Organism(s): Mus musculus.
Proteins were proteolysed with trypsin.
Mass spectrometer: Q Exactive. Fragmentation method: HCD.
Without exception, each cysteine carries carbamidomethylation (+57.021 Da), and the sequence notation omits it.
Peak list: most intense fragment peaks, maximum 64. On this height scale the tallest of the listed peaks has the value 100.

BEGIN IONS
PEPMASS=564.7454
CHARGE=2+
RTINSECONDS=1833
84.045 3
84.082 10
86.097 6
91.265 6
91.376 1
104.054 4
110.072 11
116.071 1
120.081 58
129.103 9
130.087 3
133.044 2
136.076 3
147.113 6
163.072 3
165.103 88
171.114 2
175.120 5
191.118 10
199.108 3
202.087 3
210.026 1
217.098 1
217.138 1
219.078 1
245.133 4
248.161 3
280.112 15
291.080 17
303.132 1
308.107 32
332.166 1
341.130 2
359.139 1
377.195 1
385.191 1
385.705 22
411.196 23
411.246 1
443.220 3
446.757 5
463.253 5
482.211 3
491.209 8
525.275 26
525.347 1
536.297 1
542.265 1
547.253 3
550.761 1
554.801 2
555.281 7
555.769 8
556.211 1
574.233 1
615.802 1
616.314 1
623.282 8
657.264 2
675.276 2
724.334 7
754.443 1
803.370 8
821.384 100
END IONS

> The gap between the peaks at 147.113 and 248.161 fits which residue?
Measured gap 101.048 versus residue mass 101.048: a match to threonine (T).

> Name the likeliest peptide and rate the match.
FCPTCGSATK
Estimated probability: 0.99

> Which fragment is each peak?
y1+	147.113
y2+	248.161
y5+	463.253
y6+	623.282
y7+	724.334
y8+	821.384
y8++	411.196
y9++	491.209
b2+	308.107
y1-H2O+	129.103
y1-NH3+	130.087
y8-H2O+	803.370
y9-H2O++	482.211
a2+	280.112
internal PT-CO	171.114
internal PT	199.108
internal CPT-H2O	341.130
internal CPT	359.139
internal PTCGSA	574.233
immonium K-NH3	84.082
immonium F	120.081
immonium C(cam)	133.044

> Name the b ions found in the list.
b2.

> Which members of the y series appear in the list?
y1, y2, y5, y6, y7, y8 and y9.

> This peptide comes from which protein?
NAD-capped RNA hydrolase NUDT12 (Nudt12, Q9DCN1), residues 283 to 292.